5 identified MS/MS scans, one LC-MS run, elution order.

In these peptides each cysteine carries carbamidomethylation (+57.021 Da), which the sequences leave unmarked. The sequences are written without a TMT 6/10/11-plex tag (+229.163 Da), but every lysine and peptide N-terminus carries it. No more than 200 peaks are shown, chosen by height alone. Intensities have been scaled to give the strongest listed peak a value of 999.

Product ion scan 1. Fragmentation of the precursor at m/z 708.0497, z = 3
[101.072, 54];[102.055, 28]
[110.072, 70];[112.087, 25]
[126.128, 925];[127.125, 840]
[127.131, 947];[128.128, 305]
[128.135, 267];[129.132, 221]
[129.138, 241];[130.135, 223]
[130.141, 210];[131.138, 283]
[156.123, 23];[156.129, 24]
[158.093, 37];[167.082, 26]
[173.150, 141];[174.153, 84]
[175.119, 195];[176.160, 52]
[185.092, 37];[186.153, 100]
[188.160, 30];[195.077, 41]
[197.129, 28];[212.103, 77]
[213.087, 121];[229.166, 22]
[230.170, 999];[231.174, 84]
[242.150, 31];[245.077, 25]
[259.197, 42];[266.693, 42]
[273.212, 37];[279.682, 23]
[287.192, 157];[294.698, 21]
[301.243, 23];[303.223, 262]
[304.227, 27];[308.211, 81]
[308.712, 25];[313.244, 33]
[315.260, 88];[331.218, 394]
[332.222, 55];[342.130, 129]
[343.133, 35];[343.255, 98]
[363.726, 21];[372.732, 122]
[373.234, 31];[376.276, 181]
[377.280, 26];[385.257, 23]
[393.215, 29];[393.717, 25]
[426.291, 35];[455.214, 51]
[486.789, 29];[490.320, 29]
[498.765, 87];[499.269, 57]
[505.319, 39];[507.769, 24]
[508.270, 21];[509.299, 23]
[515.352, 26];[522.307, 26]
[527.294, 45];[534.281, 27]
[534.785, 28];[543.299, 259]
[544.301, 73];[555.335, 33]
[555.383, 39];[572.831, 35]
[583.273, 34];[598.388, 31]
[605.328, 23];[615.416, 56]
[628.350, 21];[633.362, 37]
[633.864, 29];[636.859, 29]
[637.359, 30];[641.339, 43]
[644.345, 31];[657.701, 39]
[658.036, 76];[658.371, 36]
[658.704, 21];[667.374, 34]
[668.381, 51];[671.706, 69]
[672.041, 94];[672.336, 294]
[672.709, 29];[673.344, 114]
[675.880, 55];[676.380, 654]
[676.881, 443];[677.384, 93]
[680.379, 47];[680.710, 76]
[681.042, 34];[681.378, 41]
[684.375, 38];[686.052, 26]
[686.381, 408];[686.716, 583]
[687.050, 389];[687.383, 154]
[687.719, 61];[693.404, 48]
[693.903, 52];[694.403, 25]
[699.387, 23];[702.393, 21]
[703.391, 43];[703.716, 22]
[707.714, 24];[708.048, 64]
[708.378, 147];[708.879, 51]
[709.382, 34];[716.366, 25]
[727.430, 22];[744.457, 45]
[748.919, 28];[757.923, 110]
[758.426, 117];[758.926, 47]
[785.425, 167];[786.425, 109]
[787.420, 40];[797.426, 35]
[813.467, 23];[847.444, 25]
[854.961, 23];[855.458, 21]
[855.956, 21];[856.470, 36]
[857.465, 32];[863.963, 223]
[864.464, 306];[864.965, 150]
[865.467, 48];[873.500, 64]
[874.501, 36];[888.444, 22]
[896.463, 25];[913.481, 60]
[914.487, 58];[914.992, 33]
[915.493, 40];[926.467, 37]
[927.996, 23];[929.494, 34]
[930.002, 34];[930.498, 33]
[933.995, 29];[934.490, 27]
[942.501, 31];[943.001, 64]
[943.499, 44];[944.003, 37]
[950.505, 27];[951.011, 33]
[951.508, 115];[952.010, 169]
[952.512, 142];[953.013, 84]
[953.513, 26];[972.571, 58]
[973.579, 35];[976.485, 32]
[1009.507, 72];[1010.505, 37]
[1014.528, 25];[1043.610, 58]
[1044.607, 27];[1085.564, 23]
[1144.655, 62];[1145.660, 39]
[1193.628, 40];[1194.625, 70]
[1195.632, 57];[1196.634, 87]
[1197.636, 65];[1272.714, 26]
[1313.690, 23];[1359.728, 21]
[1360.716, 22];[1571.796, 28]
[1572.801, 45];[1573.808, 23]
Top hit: TPDELQTAVEEM[+15.9949]KR at M+1 (firm, 99%)
PTMs: oxidation on M12
Share of listed intensity explained: 55%
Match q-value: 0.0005
Stretches of unproven order: V9-E10, E11-M12
Fragment assignments: 175.119: y_1; 266.693: y_2(2+); 847.444: y_12(2+); 331.218: b_1; 543.299: b_3; 672.336: b_4; 785.425: b_5; 913.481: b_6; 1014.528: b_7; 1085.564: b_8; 1313.690: b_10; 158.093: y_1-NH3; 515.352: y_2-NH3; 615.416: y_3-CH4SO; 744.457: y_4-CH4SO; 873.500: y_5-CH4SO; 972.571: y_6-CH4SO; 1043.610: y_7-CH4SO; 1144.655: y_8-CH4SO; 1272.714: y_9-CH4SO; 896.463: b_6-NH3; 303.223: a_1; 644.345: a_4; 686.381: precursor-CH4SO(3+); 707.714: precursor(3+); 101.072: imm. Q; 102.055: imm. E; 112.087: imm. R-NH3; 230.170: tag ion; 126.128: reporter; 127.125: reporter; 127.131: reporter; 128.128: reporter; 128.135: reporter; 129.132: reporter; 129.138: reporter; 130.135: reporter; 130.141: reporter; 131.138: reporter; 231.174: tag ion isotope; 304.227: a_1 isotope; 332.222: b_1 isotope; 544.301: b_3 isotope; 673.344: b_4 isotope; 686.716: precursor-CH4SO(3+) isotope; 687.050: precursor-CH4SO(3+) 2nd isotope; 687.383: precursor-CH4SO(3+) 3rd isotope; 708.048: precursor(3+) isotope; 708.378: precursor(3+) 2nd isotope; 786.425: b_5 isotope; 874.501: y_5-CH4SO isotope; 914.487: b_6 isotope; 915.493: b_6 2nd isotope; 973.579: y_6-CH4SO isotope; 1044.607: y_7-CH4SO isotope; 1145.660: y_8-CH4SO isotope

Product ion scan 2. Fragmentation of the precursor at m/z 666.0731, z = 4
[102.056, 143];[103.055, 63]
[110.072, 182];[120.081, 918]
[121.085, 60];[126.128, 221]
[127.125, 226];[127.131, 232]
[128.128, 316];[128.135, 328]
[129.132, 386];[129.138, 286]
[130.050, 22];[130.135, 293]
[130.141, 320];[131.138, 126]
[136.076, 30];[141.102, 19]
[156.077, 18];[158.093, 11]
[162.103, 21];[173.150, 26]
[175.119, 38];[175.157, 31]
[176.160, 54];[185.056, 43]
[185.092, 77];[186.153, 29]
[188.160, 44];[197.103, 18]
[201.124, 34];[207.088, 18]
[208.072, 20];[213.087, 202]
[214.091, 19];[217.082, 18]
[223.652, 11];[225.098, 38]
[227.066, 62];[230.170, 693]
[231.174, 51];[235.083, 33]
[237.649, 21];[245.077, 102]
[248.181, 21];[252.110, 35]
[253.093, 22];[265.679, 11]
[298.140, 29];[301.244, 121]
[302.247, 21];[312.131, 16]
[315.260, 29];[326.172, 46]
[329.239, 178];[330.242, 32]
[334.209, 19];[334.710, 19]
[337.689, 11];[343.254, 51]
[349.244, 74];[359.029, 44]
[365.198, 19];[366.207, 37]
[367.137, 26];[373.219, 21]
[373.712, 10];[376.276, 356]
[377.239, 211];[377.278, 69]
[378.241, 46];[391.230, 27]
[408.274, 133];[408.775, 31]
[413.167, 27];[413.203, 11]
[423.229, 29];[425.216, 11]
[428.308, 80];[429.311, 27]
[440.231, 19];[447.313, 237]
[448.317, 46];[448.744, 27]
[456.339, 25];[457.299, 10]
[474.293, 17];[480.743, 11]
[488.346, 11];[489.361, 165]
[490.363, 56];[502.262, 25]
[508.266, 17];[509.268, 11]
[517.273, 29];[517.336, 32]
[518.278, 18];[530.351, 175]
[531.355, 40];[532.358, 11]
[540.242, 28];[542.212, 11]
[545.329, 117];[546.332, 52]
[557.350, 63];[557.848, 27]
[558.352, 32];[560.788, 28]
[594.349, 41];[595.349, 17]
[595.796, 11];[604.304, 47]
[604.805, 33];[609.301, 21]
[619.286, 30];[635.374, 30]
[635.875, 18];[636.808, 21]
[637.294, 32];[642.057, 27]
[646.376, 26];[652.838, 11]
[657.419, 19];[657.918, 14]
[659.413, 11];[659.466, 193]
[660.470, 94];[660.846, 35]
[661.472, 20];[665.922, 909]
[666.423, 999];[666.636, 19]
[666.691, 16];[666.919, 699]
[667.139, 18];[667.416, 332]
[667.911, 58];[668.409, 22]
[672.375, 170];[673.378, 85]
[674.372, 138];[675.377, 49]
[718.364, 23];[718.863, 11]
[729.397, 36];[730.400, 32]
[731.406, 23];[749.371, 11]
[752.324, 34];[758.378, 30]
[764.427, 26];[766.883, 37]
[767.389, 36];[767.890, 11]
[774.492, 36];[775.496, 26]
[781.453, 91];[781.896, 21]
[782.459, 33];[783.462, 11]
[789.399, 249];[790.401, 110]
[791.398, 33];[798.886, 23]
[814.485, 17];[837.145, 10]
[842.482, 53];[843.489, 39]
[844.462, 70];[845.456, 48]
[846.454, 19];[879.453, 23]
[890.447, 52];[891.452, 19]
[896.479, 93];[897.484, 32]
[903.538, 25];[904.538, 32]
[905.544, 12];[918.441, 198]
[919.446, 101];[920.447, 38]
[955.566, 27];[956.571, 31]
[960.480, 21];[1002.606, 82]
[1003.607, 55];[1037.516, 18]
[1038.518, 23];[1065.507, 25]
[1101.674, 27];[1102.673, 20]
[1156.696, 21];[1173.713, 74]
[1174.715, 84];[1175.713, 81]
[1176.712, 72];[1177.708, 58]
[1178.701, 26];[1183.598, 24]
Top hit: FPAEDEFPDLSSHN[+0.9840]NHM[+15.9949]AK (good, 85%); else FPAEDEFPDLSSHNN[+0.9840]HM[+15.9949]AK (speculative, 15%)
Same sequence; the site is what is uncertain.
PTMs: deamidation on N14 and oxidation on M17
Share of listed intensity explained: 51%
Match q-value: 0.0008
Stretches of unproven order: P8-H13
Fragment assignments, taking the likeliest candidate: 376.276: y_1; 447.313: y_2; 594.349: y_3; 366.207: y_4(2+); 423.229: y_5(2+); 960.480: y_6; 480.743: y_6(2+); 798.886: y_12(2+); 377.239: b_1; 474.293: b_2; 545.329: b_3; 674.372: b_4; 789.399: b_5; 918.441: b_6; 1065.507: b_7; 530.351: y_3-CH4SO; 334.209: y_4-CH4SO(2+); 781.453: y_5-CH4SO; 391.230: y_5-CH4SO(2+); 896.479: y_6-CH4SO; 448.744: y_6-CH4SO(2+); 766.883: y_12-CH4SO(2+); 349.244: a_1; 517.336: a_3; 646.376: a_4; 890.447: a_6; 1037.516: a_7; 298.140: int. PAE; 312.131: int. SSH; 326.172: int. PDL; 367.137: int. HN[+0.9840]N; 413.167: int. PAED; 413.203: int. PDLS; 425.216: int. LSSH; 542.212: int. PAEDE; 637.294: int. PDLSSH; 102.056: imm. E; 110.072: imm. H; 120.081: imm. F; 230.170: tag ion; 126.128: reporter; 127.125: reporter; 127.131: reporter; 128.128: reporter; 128.135: reporter; 129.132: reporter; 129.138: reporter; 130.135: reporter; 130.141: reporter; 131.138: reporter; 121.085: imm. F isotope; 231.174: tag ion isotope; 377.278: y_1 isotope; 378.241: b_1 isotope; 448.317: y_2 isotope; 531.355: y_3-CH4SO isotope; 532.358: y_3-CH4SO 2nd isotope; 546.332: b_3 isotope; 595.349: y_3 isotope; 675.377: b_4 isotope; 767.389: y_12-CH4SO(2+) isotope; 767.890: y_12-CH4SO(2+) 2nd isotope; 782.459: y_5-CH4SO isotope; 783.462: y_5-CH4SO 2nd isotope; 790.401: b_5 isotope; 791.398: b_5 2nd isotope; 891.452: a_6 isotope; 897.484: y_6-CH4SO isotope; 919.446: b_6 isotope; 920.447: b_6 2nd isotope; 1038.518: a_7 isotope

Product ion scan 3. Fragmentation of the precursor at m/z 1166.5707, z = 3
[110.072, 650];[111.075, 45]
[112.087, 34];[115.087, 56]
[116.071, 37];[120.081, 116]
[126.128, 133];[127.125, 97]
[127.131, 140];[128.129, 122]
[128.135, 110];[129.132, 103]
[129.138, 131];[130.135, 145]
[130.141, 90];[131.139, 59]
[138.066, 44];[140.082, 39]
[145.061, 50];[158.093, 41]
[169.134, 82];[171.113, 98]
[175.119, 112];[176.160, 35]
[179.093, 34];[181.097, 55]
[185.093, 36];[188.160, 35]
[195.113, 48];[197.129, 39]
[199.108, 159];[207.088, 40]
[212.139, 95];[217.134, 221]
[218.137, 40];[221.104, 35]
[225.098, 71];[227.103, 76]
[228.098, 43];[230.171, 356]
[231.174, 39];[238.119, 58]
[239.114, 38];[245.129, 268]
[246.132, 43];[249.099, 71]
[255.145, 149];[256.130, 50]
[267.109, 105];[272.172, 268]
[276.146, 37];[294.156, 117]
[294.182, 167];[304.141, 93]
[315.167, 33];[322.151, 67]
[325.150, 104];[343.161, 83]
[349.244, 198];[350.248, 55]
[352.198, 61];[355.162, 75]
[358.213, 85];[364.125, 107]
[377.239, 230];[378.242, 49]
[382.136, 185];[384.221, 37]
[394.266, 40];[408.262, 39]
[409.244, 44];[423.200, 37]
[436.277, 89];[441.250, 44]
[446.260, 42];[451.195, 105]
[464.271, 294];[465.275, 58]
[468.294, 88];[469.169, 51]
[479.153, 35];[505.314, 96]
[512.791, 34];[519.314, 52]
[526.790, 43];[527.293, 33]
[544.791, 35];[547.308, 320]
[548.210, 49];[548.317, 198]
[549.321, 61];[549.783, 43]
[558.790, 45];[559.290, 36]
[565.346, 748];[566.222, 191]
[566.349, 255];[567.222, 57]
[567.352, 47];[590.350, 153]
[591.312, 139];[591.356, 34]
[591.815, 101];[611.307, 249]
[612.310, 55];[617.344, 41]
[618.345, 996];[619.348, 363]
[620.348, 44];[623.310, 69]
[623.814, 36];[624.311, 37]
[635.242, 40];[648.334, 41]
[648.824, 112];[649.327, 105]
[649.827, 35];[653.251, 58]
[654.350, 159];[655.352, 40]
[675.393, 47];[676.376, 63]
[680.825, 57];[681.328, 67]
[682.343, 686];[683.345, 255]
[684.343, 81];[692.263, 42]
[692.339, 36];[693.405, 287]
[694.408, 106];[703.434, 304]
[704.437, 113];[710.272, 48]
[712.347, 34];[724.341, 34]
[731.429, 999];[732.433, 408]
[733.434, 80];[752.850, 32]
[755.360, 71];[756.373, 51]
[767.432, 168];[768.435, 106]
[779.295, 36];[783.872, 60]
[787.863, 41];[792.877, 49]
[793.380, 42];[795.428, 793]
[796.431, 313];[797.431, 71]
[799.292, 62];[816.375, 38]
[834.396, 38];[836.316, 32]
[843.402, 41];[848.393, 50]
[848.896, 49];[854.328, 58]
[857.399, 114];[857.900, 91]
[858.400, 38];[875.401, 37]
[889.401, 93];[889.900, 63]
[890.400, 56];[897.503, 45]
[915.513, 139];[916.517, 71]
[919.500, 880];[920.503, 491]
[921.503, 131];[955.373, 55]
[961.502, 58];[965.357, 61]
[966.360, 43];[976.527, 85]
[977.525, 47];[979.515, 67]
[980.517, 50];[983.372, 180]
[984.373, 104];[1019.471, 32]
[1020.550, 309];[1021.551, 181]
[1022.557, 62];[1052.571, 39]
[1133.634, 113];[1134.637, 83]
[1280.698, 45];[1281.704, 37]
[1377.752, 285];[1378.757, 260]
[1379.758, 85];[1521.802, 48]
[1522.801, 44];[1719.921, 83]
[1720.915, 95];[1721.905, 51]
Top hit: FSM[+15.9949]AIPSHEDSGSGEPTGSPFLTPEQPPVPR at M+1 (firm, 99%)
PTMs: oxidation on M3
Share of listed intensity explained: 80%
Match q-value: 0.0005
Stretches of unproven order: P6-S7, S13-E15, P16-T17, G18-S19, P24-E25, P28-V29
Fragment assignments: 175.119: y_1; 272.172: y_2; 468.294: y_4; 565.346: y_5; 693.405: y_6; 919.500: y_8; 1020.550: y_9; 1133.634: y_10; 1280.698: y_11; 1377.752: y_12; 1521.802: y_14; 1719.921: y_16; 377.239: b_1; 464.271: b_2; 611.307: b_3; 682.343: b_4; 795.428: b_5; 979.515: b_7; 558.790: b_8(2+); 623.310: b_9(2+); 680.825: b_10(2+); 724.341: b_11(2+); 752.850: b_12(2+); 889.401: b_15(2+); 158.093: y_1-NH3; 255.145: y_2-NH3; 676.376: y_6-NH3; 446.260: b_2-H2O; 547.308: b_3-CH4SO; 618.345: b_4-CH4SO; 731.429: b_5-CH4SO; 915.513: b_7-CH4SO; 961.502: b_7-H2O; 1052.571: b_8-CH4SO; 549.783: b_8-H2O(2+); 349.244: a_1; 436.277: a_2; 654.350: a_4; 767.432: a_5; 145.061: int. SG; 169.134: int. PV-CO; 171.113: int. PT-CO; 181.097: int. PT-H2O; 185.093: int. PS; 195.113: int. PP; 197.129: int. PV; 199.108: int. PT; 207.088: int. SH-H2O; 217.134: int. PF-CO; 225.098: int. SH; 227.103: int. EP; 238.119: int. PTG-H2O; 239.114: int. HE-CO; 245.129: int. PF; 249.099: int. HE-H2O; 256.130: int. PTG; 267.109: int. HE; 294.182: int. PPV; 304.141: int. PSH-H2O; 322.151: int. PSH; 343.161: int. PTGS; 355.162: int. PEQ; 358.213: int. PFL; 364.125: int. HED-H2O; 382.136: int. HED; 451.195: int. PSHE; 469.169: int. SHED; 566.222: int. PSHED; 648.334: int. PEQPPV; 653.251: int. PSHEDS; 110.072: imm. H; 112.087: imm. R-NH3; 120.081: imm. F; 230.171: tag ion; 126.128: reporter; 127.125: reporter; 127.131: reporter; 128.129: reporter; 128.135: reporter; 129.132: reporter; 129.138: reporter; 130.135: reporter; 130.141: reporter; 131.139: reporter; 111.075: imm. H isotope; 218.137: int. PF-CO isotope; 231.174: tag ion isotope; 246.132: int. PF isotope; 350.248: a_1 isotope; 378.242: b_1 isotope; 465.275: b_2 isotope; 559.290: b_8(2+) isotope; 566.349: y_5 isotope; 567.222: int. PSHED isotope; 567.352: y_5 2nd isotope; 612.310: b_3 isotope; 619.348: b_4-CH4SO isotope; 620.348: b_4-CH4SO 2nd isotope; 623.814: b_9(2+) isotope; 624.311: b_9(2+) 2nd isotope; 655.352: a_4 isotope; 681.328: b_10(2+) isotope; 683.345: b_4 isotope; 684.343: b_4 2nd isotope; 694.408: y_6 isotope; 732.433: b_5-CH4SO isotope; 733.434: b_5-CH4SO 2nd isotope; 768.435: a_5 isotope; 796.431: b_5 isotope; 797.431: b_5 2nd isotope; 889.900: b_15(2+) isotope; 890.400: b_15(2+) 2nd isotope; 916.517: b_7-CH4SO isotope; 920.503: y_8 isotope; 921.503: y_8 2nd isotope; 980.517: b_7 isotope; 1021.551: y_9 isotope; 1022.557: y_9 2nd isotope; 1134.637: y_10 isotope; 1281.704: y_11 isotope; 1378.757: y_12 isotope; 1379.758: y_12 2nd isotope; 1522.801: y_14 isotope; 1720.915: y_16 isotope; 1721.905: y_16 2nd isotope

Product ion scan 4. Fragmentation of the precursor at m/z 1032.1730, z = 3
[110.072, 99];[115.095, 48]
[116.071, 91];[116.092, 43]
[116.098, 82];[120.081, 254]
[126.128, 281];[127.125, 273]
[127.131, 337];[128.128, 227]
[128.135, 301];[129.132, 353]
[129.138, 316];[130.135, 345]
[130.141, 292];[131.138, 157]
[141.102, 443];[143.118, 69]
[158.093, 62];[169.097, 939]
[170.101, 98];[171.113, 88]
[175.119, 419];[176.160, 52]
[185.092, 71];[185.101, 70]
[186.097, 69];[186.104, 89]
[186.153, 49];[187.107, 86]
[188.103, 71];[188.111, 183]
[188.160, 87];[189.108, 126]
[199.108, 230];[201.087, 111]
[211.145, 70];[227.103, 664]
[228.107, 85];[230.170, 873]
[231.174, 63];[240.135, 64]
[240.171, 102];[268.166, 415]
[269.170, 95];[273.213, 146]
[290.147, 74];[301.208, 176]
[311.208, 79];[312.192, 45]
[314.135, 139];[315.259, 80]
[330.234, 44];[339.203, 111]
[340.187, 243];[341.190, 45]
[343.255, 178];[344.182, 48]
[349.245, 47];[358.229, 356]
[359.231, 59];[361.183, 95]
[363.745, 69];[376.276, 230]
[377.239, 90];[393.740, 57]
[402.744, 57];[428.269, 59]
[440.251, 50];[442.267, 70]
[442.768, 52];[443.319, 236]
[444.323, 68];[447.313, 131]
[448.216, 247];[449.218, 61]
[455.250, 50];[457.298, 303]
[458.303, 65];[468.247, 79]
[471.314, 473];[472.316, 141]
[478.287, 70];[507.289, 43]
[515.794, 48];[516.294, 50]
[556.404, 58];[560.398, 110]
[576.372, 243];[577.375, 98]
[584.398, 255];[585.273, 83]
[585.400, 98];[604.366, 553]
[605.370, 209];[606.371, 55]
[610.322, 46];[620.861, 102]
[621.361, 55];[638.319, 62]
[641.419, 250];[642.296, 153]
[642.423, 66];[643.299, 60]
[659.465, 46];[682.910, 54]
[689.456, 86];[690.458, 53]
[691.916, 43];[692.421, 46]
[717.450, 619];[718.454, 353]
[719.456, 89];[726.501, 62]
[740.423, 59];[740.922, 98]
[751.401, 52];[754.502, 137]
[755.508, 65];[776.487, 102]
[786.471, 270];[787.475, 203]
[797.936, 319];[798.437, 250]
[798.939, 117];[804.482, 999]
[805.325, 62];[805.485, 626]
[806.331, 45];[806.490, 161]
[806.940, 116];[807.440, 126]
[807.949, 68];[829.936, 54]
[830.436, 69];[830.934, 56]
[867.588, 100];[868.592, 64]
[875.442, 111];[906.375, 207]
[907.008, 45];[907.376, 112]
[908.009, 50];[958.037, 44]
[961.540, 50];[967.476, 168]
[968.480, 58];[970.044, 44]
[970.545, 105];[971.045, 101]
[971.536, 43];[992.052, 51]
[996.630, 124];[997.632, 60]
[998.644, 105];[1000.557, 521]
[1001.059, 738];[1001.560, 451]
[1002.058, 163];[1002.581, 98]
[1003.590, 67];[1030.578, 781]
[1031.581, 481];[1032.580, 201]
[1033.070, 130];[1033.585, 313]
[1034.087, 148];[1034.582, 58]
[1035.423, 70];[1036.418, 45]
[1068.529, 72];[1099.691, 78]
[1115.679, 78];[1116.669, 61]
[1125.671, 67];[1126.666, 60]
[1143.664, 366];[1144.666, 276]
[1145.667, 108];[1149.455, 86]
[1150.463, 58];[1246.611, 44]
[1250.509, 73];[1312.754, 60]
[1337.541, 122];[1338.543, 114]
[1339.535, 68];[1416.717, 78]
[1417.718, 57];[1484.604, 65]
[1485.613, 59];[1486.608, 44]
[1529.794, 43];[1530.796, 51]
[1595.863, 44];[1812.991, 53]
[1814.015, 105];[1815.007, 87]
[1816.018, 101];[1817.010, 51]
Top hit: LNFLSPELPAVAEFSTNETM[+31.9898]GHSADR (good, 90%)
PTMs: dioxidation on M20
Share of listed intensity explained: 45%
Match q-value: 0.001
Stretches of unproven order: P6-L8, P9-E13
Fragment assignments: 175.119: y_1; 290.147: y_2; 361.183: y_3; 448.216: y_4; 585.273: y_5; 642.296: y_6; 805.325: y_7; 906.375: y_8; 1035.423: y_9; 1149.455: y_10; 1250.509: y_11; 1337.541: y_12; 1484.604: y_13; 343.255: b_1; 457.298: b_2; 604.366: b_3; 717.450: b_4; 804.482: b_5; 1143.664: b_8; 158.093: y_1-NH3; 786.471: b_5-H2O; 315.259: a_1; 576.372: a_3; 689.456: a_4; 776.487: a_5; 268.166: int. PAV; 314.135: int. SPE; 339.203: int. PAVA; 340.187: int. PEL; 468.247: int. PAVAE; 110.072: imm. H; 120.081: imm. F; 230.170: tag ion; 126.128: reporter; 127.125: reporter; 127.131: reporter; 128.128: reporter; 128.135: reporter; 129.132: reporter; 129.138: reporter; 130.135: reporter; 130.141: reporter; 131.138: reporter; 231.174: tag ion isotope; 269.170: int. PAV isotope; 341.190: int. PEL isotope; 449.218: y_4 isotope; 458.303: b_2 isotope; 577.375: a_3 isotope; 605.370: b_3 isotope; 606.371: b_3 2nd isotope; 643.299: y_6 isotope; 690.458: a_4 isotope; 718.454: b_4 isotope; 719.456: b_4 2nd isotope; 787.475: b_5-H2O isotope; 805.485: b_5 isotope; 806.331: y_7 isotope; 806.490: b_5 2nd isotope; 907.376: y_8 isotope; 1036.418: y_9 isotope; 1144.666: b_8 isotope; 1145.667: b_8 2nd isotope; 1150.463: y_10 isotope; 1338.543: y_12 isotope; 1339.535: y_12 2nd isotope; 1485.613: y_13 isotope; 1486.608: y_13 2nd isotope

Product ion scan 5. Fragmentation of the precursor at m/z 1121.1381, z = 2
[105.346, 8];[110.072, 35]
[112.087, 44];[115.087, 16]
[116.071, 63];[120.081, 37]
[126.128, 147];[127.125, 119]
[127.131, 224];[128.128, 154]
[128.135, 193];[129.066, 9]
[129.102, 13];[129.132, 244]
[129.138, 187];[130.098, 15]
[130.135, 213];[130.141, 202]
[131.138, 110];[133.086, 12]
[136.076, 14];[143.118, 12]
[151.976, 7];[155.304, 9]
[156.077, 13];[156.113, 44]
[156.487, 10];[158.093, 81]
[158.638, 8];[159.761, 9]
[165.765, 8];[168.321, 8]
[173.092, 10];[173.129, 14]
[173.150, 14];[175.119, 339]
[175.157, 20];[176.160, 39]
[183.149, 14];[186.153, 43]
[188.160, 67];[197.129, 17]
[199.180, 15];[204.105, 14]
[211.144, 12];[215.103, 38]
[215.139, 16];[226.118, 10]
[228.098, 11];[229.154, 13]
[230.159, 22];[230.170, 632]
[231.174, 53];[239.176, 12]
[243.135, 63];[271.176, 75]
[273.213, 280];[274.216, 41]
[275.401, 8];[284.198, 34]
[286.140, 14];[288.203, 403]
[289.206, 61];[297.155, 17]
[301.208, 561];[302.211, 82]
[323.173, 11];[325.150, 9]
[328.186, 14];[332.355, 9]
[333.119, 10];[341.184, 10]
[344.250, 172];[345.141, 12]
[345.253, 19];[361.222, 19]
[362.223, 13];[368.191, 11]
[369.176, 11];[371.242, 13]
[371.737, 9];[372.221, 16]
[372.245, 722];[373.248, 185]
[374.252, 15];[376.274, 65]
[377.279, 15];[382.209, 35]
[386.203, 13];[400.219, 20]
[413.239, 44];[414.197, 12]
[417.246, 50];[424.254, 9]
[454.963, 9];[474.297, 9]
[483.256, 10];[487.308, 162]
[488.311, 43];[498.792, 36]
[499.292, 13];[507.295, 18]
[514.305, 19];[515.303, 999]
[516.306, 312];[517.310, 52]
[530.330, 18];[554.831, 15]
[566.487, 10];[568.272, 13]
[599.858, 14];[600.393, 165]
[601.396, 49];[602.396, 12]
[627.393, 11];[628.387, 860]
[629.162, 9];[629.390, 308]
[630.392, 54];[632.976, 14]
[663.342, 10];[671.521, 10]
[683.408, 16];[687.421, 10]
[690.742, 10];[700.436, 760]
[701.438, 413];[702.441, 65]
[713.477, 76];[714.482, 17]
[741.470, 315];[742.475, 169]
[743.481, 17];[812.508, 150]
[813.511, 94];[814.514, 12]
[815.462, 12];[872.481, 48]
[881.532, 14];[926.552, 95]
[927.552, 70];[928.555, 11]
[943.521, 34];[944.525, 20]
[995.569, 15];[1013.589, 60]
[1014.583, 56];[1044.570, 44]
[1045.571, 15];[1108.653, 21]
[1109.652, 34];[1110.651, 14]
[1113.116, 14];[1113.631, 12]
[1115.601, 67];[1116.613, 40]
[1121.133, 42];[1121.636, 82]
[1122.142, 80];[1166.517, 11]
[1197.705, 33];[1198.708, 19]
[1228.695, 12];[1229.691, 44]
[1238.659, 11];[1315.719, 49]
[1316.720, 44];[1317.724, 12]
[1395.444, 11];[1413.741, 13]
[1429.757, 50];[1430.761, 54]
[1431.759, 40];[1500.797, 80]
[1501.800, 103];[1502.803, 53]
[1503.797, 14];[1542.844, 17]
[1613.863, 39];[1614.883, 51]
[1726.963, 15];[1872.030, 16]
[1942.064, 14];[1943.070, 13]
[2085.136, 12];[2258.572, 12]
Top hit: AAE[+14.0157]LIANSLATAGDGLIELR (good, 90%)
PTMs: methylation on E3
Share of listed intensity explained: 88%
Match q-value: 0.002
Stretches of unproven order: G15-L16
Fragment assignments: 175.119: y_1; 288.203: y_2; 417.246: y_3; 530.330: y_4; 700.436: y_6; 815.462: y_7; 872.481: y_8; 943.521: y_9; 1044.570: y_10; 1115.601: y_11; 1228.695: y_12; 1315.719: y_13; 1429.757: y_14; 1500.797: y_15; 1726.963: y_17; 301.208: b_1; 372.245: b_2; 515.303: b_3; 628.387: b_4; 741.470: b_5; 812.508: b_6; 926.552: b_7; 1013.589: b_8; 1197.705: b_10; 158.093: y_1-NH3; 271.176: y_2-NH3; 400.219: y_3-NH3; 683.408: y_6-NH3; 995.569: b_8-H2O; 1108.653: b_9-H2O; 273.213: a_1; 344.250: a_2; 487.308: a_3; 600.393: a_4; 713.477: a_5; 1121.133: precursor(2+); 129.066: int. AG; 173.092: int. AT; 215.103: int. AE[+14.0157]; 215.139: int. IE-CO; 243.135: int. IE; 284.198: int. GLI; 286.140: int. DGL; 328.186: int. AE[+14.0157]L; 345.141: int. TAGD; 386.203: int. IANS; 413.239: int. GLIE; 112.087: imm. R-NH3; 230.170: tag ion; 126.128: reporter; 127.125: reporter; 127.131: reporter; 128.128: reporter; 128.135: reporter; 129.132: reporter; 129.138: reporter; 130.135: reporter; 130.141: reporter; 131.138: reporter; 231.174: tag ion isotope; 274.216: a_1 isotope; 289.206: y_2 isotope; 302.211: b_1 isotope; 345.253: a_2 isotope; 373.248: b_2 isotope; 374.252: b_2 2nd isotope; 488.311: a_3 isotope; 516.306: b_3 isotope; 517.310: b_3 2nd isotope; 601.396: a_4 isotope; 602.396: a_4 2nd isotope; 629.390: b_4 isotope; 630.392: b_4 2nd isotope; 701.438: y_6 isotope; 702.441: y_6 2nd isotope; 714.482: a_5 isotope; 742.475: b_5 isotope; 743.481: b_5 2nd isotope; 813.511: b_6 isotope; 814.514: b_6 2nd isotope; 927.552: b_7 isotope; 928.555: b_7 2nd isotope; 944.525: y_9 isotope; 1045.571: y_10 isotope; 1116.613: y_11 isotope; 1121.636: precursor(2+) isotope; 1122.142: precursor(2+) 2nd isotope; 1198.708: b_10 isotope; 1316.720: y_13 isotope; 1317.724: y_13 2nd isotope; 1430.761: y_14 isotope; 1431.759: y_14 2nd isotope; 1501.800: y_15 isotope; 1502.803: y_15 2nd isotope; 1503.797: y_15 3rd isotope

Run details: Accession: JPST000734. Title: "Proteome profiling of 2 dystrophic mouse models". The sample analysed here came from Mus musculus. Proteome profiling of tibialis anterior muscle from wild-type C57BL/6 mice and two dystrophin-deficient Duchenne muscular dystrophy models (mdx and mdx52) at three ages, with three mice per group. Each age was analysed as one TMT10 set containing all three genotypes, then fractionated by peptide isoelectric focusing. Sample conditions: strain: C57BL/6 background; material: tibialis anterior muscle; health: mixed: healthy and Duchenne muscular dystrophy models; multiplexed genotypes: wild type, mdx, mdx52 (3 mice each); fraction: IEF fraction 40. Peptides were generated by digestion with trypsin. The mass spectrometer used was Q Exactive, with HCD as the fragmentation method.